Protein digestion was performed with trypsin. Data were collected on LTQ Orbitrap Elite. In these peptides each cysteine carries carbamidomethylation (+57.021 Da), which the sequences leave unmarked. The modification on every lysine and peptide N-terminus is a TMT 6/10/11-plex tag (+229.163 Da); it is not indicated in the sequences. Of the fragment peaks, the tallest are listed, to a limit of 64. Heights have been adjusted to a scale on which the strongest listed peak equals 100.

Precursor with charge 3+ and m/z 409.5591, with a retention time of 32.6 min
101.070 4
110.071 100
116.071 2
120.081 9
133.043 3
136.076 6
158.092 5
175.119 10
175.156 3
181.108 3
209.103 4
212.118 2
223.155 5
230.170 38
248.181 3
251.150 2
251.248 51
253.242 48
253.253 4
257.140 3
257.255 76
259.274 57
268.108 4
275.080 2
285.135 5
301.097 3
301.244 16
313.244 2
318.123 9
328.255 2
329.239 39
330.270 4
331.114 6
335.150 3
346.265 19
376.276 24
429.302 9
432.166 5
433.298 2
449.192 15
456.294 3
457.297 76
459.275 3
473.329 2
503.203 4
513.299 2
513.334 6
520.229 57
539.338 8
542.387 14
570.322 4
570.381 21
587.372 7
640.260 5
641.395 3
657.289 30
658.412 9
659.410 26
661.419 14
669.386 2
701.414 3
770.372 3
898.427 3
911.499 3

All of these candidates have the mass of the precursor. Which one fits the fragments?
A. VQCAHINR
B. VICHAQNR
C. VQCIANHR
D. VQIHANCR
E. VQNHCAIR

D - VQIHANCR. Matched b and y ions by option: 5 for A, 3 for B, 5 for C, 10 for D and 5 for E.

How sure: very strong, 99%
Annotated peaks: 101.070 imm. Q, 110.071 imm. H, 133.043 imm. C(cam), 158.092 y1-NH3+, 175.119 y1+, 181.108 internal-HA-CO, 209.103 internal-HA, 223.155 internal-IH-CO, 230.170 whole tag, 251.150 internal-IH, 275.080 internal-NC, 301.244 a1+, 318.123 y2-NH3+, 329.239 b1+, 335.150 y2+, 429.302 a2+, 432.166 y3-NH3+, 449.192 y3+, 457.297 b2+, 503.203 y4-NH3+, 520.229 y4+, 542.387 a3+, 570.381 b3+, 640.260 y5-NH3+, 657.289 y5+, 770.372 y6+, 898.427 y7+